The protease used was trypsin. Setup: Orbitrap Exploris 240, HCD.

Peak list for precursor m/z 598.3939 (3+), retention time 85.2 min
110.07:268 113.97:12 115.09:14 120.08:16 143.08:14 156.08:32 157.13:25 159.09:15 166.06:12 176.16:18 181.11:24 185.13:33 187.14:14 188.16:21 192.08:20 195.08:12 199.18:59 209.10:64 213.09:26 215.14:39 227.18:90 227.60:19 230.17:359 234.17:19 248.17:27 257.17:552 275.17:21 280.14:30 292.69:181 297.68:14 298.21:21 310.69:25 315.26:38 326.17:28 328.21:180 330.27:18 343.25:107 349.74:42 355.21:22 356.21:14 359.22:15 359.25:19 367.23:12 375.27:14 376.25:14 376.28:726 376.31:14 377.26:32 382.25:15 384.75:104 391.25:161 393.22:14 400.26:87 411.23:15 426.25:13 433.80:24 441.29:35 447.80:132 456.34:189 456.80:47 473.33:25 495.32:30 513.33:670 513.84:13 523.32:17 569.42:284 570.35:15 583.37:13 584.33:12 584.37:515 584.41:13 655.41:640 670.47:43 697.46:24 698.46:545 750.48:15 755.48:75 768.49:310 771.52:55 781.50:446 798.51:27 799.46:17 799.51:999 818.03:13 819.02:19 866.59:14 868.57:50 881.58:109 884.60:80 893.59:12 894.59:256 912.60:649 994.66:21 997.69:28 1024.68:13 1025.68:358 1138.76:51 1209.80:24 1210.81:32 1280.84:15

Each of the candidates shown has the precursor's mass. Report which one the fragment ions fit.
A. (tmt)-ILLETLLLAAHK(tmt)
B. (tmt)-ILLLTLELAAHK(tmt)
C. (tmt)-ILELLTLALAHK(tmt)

Answer: A
Looking at matched b and y ions, we get 22 for A, 16 for B and 17 for C.

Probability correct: 99%
Peak annotations: 110.07 imm H; 115.09 AA-CO internal; 143.08 AA internal; 157.13 LA-CO internal; 181.11 AH-CO internal; 185.13 LA internal; 187.14 TL-CO internal; 199.18 LL-CO internal; 209.10 AH internal; 215.14 TL internal; 227.18 LL internal; 230.17 tag ion; 257.17 y2²⁺; 280.14 AAH internal; 292.69 y3²⁺; 298.21 LLA internal; 315.26 a1; 328.21 y4²⁺; 343.25 b1; 359.25 y1-NH3; 376.28 y1; 384.75 y5²⁺; 393.22 LAAH internal; 441.29 y6²⁺; 456.34 b2; 495.32 y2-H2O; 513.33 y2; 569.42 b3; 584.37 y3; 655.41 y4; 670.47 a4; 698.46 b4; 768.49 y5; 771.52 a5; 781.50 b5-H2O; 799.51 b5; 881.58 y6; 884.60 a6; 894.59 b6-H2O; 912.60 b6; 994.66 y7; 997.69 a7; 1025.68 b7; 1138.76 b8; 1209.80 b9; 1210.81 b9 iso1; 1280.84 b10